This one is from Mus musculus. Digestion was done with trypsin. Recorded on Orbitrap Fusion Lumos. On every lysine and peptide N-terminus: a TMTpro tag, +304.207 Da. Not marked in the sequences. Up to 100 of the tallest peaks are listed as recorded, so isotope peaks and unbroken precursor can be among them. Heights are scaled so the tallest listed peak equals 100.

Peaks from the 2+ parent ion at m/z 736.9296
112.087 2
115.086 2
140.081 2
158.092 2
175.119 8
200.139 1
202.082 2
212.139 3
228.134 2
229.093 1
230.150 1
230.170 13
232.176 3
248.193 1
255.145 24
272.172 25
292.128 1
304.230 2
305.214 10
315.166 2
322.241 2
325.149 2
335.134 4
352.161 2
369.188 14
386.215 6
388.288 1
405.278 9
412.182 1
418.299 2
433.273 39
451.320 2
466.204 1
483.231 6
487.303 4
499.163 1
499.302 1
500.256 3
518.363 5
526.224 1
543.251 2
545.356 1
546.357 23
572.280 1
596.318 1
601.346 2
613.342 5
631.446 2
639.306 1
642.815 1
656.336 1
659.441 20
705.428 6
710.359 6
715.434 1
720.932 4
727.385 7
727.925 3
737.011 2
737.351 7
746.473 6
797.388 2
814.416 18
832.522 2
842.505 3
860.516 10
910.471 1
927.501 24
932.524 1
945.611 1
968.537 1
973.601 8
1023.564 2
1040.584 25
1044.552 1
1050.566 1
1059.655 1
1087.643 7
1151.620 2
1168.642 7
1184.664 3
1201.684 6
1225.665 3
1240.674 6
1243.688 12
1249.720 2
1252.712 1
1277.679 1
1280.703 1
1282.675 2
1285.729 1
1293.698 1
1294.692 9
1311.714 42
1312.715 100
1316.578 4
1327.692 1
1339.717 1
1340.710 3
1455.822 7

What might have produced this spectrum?
QIISNLNNPR
ID confidence: confident, 99%

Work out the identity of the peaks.
* 112.087 = immonium R-NH3
* 158.092 = y1-NH3
* 175.119 = y1
* 200.139 = internal NL-CO
* 202.082 = internal SN
* 228.134 = internal NL
* 229.093 = internal NN
* 255.145 = y2-NH3
* 272.172 = y2
* 305.214 = cleaved tag
* 315.166 = internal ISN
* 369.188 = y3-NH3
* 386.215 = y3
* 405.278 = a1
* 433.273 = b1
* 483.231 = y4-NH3
* 500.256 = y4
* 518.363 = a2
* 546.357 = b2
* 596.318 = y5-NH3
* 613.342 = y5
* 631.446 = a3
* 659.441 = b3
* 710.359 = y6-NH3
* 727.385 = y6
* 727.925 = parent-H2O^2
* 746.473 = b4
* 797.388 = y7-NH3
* 814.416 = y7
* 832.522 = a5
* 842.505 = b5-H2O
* 860.516 = b5
* 910.471 = y8-NH3
* 927.501 = y8
* 945.611 = a6
* 973.601 = b6
* 1023.564 = y9-NH3
* 1040.584 = y9
* 1059.655 = a7
* 1087.643 = b7
* 1184.664 = b8-NH3
* 1201.684 = b8